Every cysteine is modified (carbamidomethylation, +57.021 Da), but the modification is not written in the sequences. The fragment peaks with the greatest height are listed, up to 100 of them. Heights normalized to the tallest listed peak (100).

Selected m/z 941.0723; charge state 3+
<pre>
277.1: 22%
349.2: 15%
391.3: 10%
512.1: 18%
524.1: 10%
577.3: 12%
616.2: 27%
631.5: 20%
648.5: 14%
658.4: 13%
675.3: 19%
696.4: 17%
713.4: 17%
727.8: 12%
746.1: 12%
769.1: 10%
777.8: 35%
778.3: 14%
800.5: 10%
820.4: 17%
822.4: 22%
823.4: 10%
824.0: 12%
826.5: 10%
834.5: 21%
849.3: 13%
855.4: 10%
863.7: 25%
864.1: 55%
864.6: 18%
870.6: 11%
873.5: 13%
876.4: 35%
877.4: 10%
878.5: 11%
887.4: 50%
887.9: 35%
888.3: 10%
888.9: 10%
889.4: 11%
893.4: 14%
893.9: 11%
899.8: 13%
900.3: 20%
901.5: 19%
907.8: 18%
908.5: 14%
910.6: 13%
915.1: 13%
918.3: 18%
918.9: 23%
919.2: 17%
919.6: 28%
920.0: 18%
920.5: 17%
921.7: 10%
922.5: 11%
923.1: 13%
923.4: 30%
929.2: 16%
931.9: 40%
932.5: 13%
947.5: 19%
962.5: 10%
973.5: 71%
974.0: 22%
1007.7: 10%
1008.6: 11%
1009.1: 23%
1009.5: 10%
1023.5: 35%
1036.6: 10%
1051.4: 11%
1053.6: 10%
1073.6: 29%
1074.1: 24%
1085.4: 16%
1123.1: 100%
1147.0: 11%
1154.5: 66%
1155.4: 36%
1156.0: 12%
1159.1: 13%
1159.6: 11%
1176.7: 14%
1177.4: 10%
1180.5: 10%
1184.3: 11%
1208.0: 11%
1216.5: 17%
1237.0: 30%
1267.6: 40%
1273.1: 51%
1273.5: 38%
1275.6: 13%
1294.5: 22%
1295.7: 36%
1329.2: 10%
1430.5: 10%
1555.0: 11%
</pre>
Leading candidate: IYIDM(+15.99)NNRPEEYLMSNM(+15.99)YYDSK [0.95]
Molecular formula: C122H181N29O42S3
Theoretical neutral mass: 2820.2081 Da
Intensity explained: 29%
Bond coverage: 13 of 21
From protein: Clathrin heavy chain (AB1Y20_005212, A0AB34J4Q6)
Residues: 283-304
Observed mass: 2820.195 Da
Residues the ladder does not order: I1-Y2, N6-R8, P9-E11, S15-N16, S21-K22
Peak assignments: 349.2: y3+ | 675.3: y5+ | 822.4: y6+ | 1023.5: y8+ | 1154.5: y9+ | 1267.6: y10+ | 1430.5: y11+ | 893.4: y14++ | 1085.4: y17++ | 1159.1: y18++ | 1216.5: y19++ | 1273.1: y20++ | 277.1: b2+ | 1036.6: b8+ | 696.4: b11++ | 777.8: b12++ | 834.5: b13++ | 900.3: b14++ | 1074.1: b17++ | 1237.0: b19++ | 1294.5: b20++ | 512.1: y4+ or y8++ | 823.4: y6+ isotope | 1155.4: y9+ isotope

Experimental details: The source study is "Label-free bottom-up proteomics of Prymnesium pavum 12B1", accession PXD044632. Taxon: Prymnesium parvum. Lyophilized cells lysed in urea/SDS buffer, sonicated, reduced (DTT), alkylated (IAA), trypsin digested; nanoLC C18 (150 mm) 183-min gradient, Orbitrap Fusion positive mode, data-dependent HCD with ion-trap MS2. Sample conditions: strain: 12B1; material: lyophilized cell pellet; extract: tryptic peptides (urea/SDS lysate). Proteolysis: trypsin. Tandem mass spectra were obtained on Orbitrap Fusion by means of CID fragmentation. Low-resolution MS/MS; allow 0.5 m/z on fragment masses.